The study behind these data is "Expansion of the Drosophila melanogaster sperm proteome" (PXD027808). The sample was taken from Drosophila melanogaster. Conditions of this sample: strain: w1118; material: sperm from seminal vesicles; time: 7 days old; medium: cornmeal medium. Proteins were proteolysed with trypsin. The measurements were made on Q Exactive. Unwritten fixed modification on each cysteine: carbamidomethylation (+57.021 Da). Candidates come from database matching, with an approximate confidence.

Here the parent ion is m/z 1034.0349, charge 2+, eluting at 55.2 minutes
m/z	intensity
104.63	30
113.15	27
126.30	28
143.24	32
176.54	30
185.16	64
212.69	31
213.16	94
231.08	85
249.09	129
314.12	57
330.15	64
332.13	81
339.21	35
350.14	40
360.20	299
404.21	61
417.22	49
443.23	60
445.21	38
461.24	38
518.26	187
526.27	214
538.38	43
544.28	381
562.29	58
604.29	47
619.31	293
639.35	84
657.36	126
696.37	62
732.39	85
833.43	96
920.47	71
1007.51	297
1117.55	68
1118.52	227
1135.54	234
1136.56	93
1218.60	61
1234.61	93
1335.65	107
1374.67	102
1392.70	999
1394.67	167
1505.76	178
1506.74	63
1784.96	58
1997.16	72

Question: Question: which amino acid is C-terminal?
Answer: K, lysine.

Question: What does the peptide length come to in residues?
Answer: It contains 19 residues.

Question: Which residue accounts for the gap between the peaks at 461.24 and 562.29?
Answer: The gap is 101.05, which matches threonine (T), residue mass 101.05.

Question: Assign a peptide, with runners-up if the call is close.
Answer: LVM(+15.99)TTIGTVQSSTLTNEQK - 0.99

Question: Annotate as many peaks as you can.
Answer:
185.16,a2
213.16,b2
231.08,M(+15.99)T-18 internal
249.09,M(+15.99)T internal
332.13,M(+15.99)TT-18 internal
350.14,M(+15.99)TT internal
360.20,b3
404.21,y3
443.23,b4-18
461.24,b4
518.26,y4
544.28,b5-18
562.29,b5
619.31,y5
657.36,b6-18
732.39,b7
833.43,b8
920.47,y8
1007.51,y9
1117.55,y10-18
1118.52,y10-17
1135.54,y10
1234.61,b12
1335.65,y12
1374.67,y13-18
1392.70,y13
1505.76,y14

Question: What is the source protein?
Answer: Dynein-1, subspecies f (Dhc98D, Q9VAV5), residues 1648 to 1666.

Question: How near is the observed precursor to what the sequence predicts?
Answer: Error -0.6 ppm vs. calculated m/z 1034.0355.